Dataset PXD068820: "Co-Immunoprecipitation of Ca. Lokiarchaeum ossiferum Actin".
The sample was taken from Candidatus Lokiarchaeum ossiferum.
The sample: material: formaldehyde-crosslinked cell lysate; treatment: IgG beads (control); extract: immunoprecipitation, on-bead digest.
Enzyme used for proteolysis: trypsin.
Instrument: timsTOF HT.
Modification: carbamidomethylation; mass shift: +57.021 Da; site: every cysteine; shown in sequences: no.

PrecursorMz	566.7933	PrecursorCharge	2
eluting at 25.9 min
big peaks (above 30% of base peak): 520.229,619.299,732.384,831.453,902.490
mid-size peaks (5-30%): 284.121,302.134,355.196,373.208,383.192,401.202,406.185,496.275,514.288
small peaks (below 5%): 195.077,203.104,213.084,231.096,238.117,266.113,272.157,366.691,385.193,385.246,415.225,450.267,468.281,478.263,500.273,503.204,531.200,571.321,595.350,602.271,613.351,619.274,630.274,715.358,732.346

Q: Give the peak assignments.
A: 203.104: a2, 213.084: b2-18, 231.096: b2, 284.121: b3-18, 302.134: b3, 366.691: y6^2, 373.208: a4, 383.192: b4-18, 385.246: TAVI internal, 401.202: b4, 406.185: y3, 496.275: b5-18, 503.204: y4-17, 514.288: b5, 520.229: y4, 595.350: b6-18, 602.271: y5-17, 613.351: b6, 619.299: y5, 715.358: y6-17, 732.384: y6, 831.453: y7, 902.490: y8

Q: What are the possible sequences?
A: ETAVIVNCAR
Probability correct: 99%